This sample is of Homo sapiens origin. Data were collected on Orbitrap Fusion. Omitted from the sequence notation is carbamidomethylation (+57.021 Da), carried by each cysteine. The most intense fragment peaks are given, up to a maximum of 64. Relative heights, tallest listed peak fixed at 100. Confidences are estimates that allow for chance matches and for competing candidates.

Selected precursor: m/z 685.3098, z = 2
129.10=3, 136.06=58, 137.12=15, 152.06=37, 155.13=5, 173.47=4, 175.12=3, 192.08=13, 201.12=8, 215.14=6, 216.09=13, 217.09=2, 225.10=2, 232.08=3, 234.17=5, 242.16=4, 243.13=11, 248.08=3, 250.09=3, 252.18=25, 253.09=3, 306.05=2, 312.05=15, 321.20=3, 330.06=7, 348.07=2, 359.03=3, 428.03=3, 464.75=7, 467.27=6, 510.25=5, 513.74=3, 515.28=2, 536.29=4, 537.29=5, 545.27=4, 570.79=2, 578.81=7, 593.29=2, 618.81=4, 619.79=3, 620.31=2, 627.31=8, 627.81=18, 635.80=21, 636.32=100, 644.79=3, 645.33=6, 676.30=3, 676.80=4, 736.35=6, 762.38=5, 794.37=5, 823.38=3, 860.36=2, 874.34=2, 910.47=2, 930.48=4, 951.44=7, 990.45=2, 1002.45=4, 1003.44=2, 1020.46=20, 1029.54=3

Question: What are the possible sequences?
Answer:
1. DLDR(+10)PESQS(ph)PK(+8): very strong

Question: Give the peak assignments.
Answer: 155.13 [y1], 252.18 [y2], 860.36 [y7], 513.74 [y8 2+], 510.25 [b4], 736.35 [b6], 823.38 [b7], 951.44 [b8], 137.12 [y1-H2O], 234.17 [y2-H2O], 321.20 [y3-H3PO4], 536.29 [y5-H3PO4], 762.38 [y7-H3PO4], 464.75 [y8-H3PO4 2+], 578.81 [y10-H3PO4 2+], 1020.46 [b9-H3PO4], 201.12 [a2], 636.32 [precursor-H3PO4 2+], 676.30 [precursor-H2O 2+], 676.80 [precursor-NH3 2+]

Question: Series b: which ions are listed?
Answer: b4, b6, b7 and b8.

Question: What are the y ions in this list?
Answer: y1, y2, y7 and y8.